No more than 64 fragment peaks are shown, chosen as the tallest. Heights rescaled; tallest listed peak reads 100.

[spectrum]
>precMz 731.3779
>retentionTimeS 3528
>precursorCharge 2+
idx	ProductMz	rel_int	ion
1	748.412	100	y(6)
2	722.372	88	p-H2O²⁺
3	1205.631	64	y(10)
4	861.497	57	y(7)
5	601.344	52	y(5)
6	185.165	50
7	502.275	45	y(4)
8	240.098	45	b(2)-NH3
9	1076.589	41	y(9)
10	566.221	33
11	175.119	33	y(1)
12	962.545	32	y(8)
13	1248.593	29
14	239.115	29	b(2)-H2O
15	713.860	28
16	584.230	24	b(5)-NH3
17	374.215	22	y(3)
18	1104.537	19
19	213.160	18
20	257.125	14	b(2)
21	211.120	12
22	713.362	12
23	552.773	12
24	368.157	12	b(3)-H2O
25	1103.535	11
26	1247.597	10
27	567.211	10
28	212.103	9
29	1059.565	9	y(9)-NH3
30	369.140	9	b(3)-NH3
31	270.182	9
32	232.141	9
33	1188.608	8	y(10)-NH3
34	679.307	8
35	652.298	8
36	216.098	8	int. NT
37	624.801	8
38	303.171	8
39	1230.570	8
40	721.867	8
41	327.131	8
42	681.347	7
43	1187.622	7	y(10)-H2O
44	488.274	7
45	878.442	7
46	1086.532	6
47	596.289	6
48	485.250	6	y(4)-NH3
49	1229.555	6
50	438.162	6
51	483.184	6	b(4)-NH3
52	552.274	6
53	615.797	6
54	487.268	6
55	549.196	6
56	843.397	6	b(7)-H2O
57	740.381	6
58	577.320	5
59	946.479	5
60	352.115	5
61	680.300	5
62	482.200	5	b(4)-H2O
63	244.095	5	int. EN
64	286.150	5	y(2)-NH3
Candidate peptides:
#1 QQENTLFVQAQR [99%]
Modified residues: none
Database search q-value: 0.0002
Neutral mass: 1460.741 Da

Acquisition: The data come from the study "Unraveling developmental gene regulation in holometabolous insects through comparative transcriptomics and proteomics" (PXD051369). The sample is from Bombyx mori. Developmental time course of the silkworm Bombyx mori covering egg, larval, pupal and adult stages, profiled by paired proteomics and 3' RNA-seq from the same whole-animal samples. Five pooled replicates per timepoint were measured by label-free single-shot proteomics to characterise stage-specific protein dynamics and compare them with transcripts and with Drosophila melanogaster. Sample details: material: whole animal; time: pupa, day 3 post-pupation; stage: pupa. The peptides come from proteins digested with trypsin. Measured on Orbitrap Exploris 480 (HCD).